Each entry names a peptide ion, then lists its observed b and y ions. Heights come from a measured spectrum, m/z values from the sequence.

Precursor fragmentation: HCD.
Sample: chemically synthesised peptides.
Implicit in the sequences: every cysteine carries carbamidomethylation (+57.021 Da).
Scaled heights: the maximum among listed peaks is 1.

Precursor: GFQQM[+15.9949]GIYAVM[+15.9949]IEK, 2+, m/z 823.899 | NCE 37
147.113(0.583) "y1",205.097(0.925) "b2",276.155(0.614) "y2",333.156(0.519) "b3",389.239(0.677) "y3",
461.214(0.044) "b4",536.275(1.000) "y4",635.343(0.485) "y5",706.380(0.557) "y6",869.444(0.853) "y7",
982.528(0.109) "y8",1039.549(0.394) "y9"

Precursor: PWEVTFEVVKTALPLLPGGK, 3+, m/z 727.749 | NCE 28
147.113(0.030) "y1",261.156(0.024) "y3",284.139(0.644) "b2",341.218(0.088) "y7(2+)",358.208(0.819) "y4",
397.760(0.022) "y8(2+)",413.182(0.318) "b3",471.293(0.072) "y5",512.250(0.186) "b4",547.850(0.146) "y11(2+)",
597.384(0.047) "y12(2+)",613.298(0.060) "b5",646.919(0.044) "y13(2+)",658.848(0.083) "b11(2+)",681.429(0.718) "y7",
694.366(0.067) "b12(2+)",711.440(0.036) "y14(2+)",750.909(0.091) "b13(2+)",760.366(0.055) "b6",784.974(0.082) "y15(2+)",
794.513(0.183) "y8",799.435(0.035) "b14(2+)",835.498(0.231) "y16(2+)",855.977(0.053) "b15(2+)",865.551(0.144) "y9",
885.032(0.369) "y17(2+)",889.409(0.180) "b7",912.519(0.028) "b16(2+)",949.554(1.000) "y18(2+)",966.598(0.297) "y10",
988.477(0.190) "b8",1042.593(0.446) "y19(2+)",1087.546(0.141) "b9",1094.693(0.107) "y11",1193.762(0.031) "y12",
1215.641(0.042) "b10"

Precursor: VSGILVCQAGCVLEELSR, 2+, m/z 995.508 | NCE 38
175.119(0.444) "y1",187.108(0.191) "b2",244.129(0.340) "b3",262.151(0.158) "y2",357.213(0.452) "b4",
375.235(0.194) "y3",470.297(0.382) "b5",504.278(0.317) "y4",633.320(0.154) "y5",746.404(0.311) "y6",
845.473(0.142) "y7",1062.525(0.685) "y9",1133.562(0.504) "y10",1261.620(0.290) "y11",1421.651(1.000) "y12",
1520.720(0.411) "y13",1633.804(0.159) "y14"

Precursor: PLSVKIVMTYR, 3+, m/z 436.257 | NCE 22
175.119(0.039) "y1",211.144(0.324) "b2",285.639(0.021) "y4(2+)",298.176(0.027) "b3",319.715(0.120) "b6(2+)",
335.173(0.112) "y5(2+)",338.182(0.035) "y2",369.250(0.219) "b7(2+)",391.715(0.036) "y6(2+)",397.245(0.042) "b4",
439.230(0.321) "y3",455.763(0.148) "y7(2+)",505.297(0.032) "y8(2+)",525.340(0.152) "b5",548.813(1.000) "y9(2+)",
570.270(0.664) "y4",605.355(0.739) "y10(2+)",638.424(0.071) "b6",669.339(0.406) "y5",782.423(0.122) "y6",
910.518(0.022) "y7"

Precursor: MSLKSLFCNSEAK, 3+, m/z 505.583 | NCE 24
147.113(0.080) "y1",218.150(0.091) "y2",219.080(0.074) "b2",354.653(0.062) "y6(2+)",434.225(0.060) "y4",
460.259(0.026) "b4",548.267(0.136) "y5",592.292(0.099) "y10(2+)",648.834(0.333) "y11(2+)",660.375(0.055) "b6",
692.350(1.000) "y12(2+)",708.298(0.140) "y6",807.443(0.059) "b7",855.367(0.054) "y7",1055.483(0.072) "y9"

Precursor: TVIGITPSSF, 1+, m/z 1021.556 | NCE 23
166.086(0.002) "y1",201.123(0.019) "b2",253.118(0.011) "y2",314.207(0.036) "b3",340.150(0.011) "y3",
371.229(0.132) "b4",437.203(0.999) "y4",484.313(0.214) "b5",538.251(0.869) "y5",585.361(1.000) "b6",
651.335(0.042) "y6",682.413(0.039) "b7",708.356(0.229) "y7",769.445(0.068) "b8",821.440(0.332) "y8",
856.477(0.129) "b9",920.509(0.003) "y9"

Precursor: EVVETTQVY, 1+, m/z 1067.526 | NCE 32
182.081(0.159) "y1",229.118(1.000) "b2",281.150(0.050) "y2",328.187(0.392) "b3",409.208(0.032) "y3",
457.229(0.310) "b4",510.256(0.014) "y4",558.277(0.154) "b5",659.325(0.039) "b6",787.383(0.057) "b7",
886.452(0.025) "b8"

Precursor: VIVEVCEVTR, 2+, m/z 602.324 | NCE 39
175.119(0.261) "y1",213.160(0.754) "b2",276.167(0.111) "y2",312.228(0.072) "b3",332.658(0.029) "y5(2+)",
375.235(0.193) "y3",382.192(0.007) "y6(2+)",441.271(0.036) "b4",504.278(0.146) "y4",664.308(0.478) "y5",
763.377(0.632) "y6",892.419(0.660) "y7",991.488(1.000) "y8",1104.572(0.057) "y9"

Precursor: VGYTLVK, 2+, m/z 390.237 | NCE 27
147.113(0.134) "y1",157.097(0.192) "b2",246.181(0.227) "y2",312.192(0.032) "y5(2+)",320.160(0.011) "b3",
359.265(0.124) "y3",421.208(0.015) "b4",460.313(0.187) "y4",534.292(0.100) "b5",623.376(0.268) "y5",
680.398(1.000) "y6"

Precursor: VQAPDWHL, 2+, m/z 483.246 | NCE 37
132.102(0.020) "y1",228.134(0.639) "b2",269.161(1.000) "y2",299.171(0.088) "b3",334.164(0.186) "y5(2+)",
455.240(0.317) "y3",570.267(0.131) "y4",667.320(0.251) "y5",738.357(0.147) "y6"

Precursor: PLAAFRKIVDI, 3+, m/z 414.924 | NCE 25
132.102(1.000) "y1",211.144(0.268) "b2",247.129(0.293) "y2",282.181(0.106) "b3",498.821(0.182) "b9(2+)",
500.287(0.138) "b5",516.814(0.808) "y9(2+)",556.335(0.944) "b10(2+)",573.356(0.887) "y10(2+)"